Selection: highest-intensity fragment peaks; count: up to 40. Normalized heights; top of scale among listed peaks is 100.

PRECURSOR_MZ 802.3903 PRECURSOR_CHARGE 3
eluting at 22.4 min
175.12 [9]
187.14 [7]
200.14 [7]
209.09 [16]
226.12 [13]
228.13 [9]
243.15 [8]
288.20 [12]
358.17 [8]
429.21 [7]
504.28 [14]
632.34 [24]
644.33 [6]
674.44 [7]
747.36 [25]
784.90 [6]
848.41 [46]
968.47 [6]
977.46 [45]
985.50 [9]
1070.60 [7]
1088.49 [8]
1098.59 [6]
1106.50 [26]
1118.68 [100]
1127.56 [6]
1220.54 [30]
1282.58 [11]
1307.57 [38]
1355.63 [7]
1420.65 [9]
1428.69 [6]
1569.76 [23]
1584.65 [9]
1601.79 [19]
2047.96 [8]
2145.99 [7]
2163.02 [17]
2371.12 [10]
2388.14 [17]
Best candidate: NKDASKNLNLSNEETDQSEIR, probability 99%
Modified residues: none; Formula: C96H161N31O41; Mass error: +1.0 ppm; Bond coverage: 15 of 20; Protein match: Partner and localizer of BRCA2 (PALB2, Q86YC2); Residues: 444-464; Protein's organism: Homo sapiens; Precursor neutral mass: 2404.149 Da; Stretches of unproven order: N1-K2, S5-K6, N7-N9, S18-E19
Annotation: 175.12 [y1], 288.20 [y2], 504.28 [y4], 632.34 [y5], 747.36 [y6], 848.41 [y7], 977.46 [y8], 1106.50 [y9], 1220.54 [y10], 1307.57 [y11], 1420.65 [y12], 2163.02 [y19], 243.15 [b2], 358.17 [b3], 429.21 [b4], 644.33 [b6], 985.50 [b9], 1098.59 [b10], 1088.49 [y9-H2O], 2145.99 [y19-NH3], 226.12 [b2-NH3], 968.47 [b9-NH3], 1070.60 [a10], 200.14 [internal NL-CO], 228.13 [internal NL]

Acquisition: Taxonomy: Homo sapiens. The proteins were cleaved with trypsin. Spectra were acquired by HCD fragmentation; the instrument was Q Exactive.